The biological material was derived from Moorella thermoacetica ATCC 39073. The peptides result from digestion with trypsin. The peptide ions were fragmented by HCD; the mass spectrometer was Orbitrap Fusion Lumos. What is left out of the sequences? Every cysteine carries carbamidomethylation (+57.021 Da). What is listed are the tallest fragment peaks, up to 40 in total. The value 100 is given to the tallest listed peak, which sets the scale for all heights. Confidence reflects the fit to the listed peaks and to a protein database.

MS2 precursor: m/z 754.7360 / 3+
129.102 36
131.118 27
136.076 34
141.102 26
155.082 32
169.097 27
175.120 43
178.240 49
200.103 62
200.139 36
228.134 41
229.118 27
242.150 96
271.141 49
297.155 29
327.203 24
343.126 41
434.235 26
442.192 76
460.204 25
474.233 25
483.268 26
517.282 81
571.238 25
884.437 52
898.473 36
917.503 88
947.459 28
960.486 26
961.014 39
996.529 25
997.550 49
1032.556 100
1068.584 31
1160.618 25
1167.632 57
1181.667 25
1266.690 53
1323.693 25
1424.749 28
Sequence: GAAAASPAAGLTYKPFVTAPCLK
ID confidence: 0.90
Close rivals: none
Mods: only the fixed ones | Elemental formula: C103H164N26O29S | Calculated mass: 2261.1878 Da | Share of listed intensity explained: 40% | Precursor neutral mass: 2261.186 Da | Residues the ladder does not order: G1-A3, P7-L11, T12-K14, P15-A19, P20-K23
Fragment assignments: y(1)-H2O 129.10 | imm. Y 136.08 | b(3) 200.10 | internal AGL 242.15 | b(4) 271.14 | internal PAAG 297.16 | y(4) 517.28 | y(17)++ 917.50 | y(18)++ 961.01 | y(19)++ 996.53 | y(9) 1032.56 | y(12) 1424.75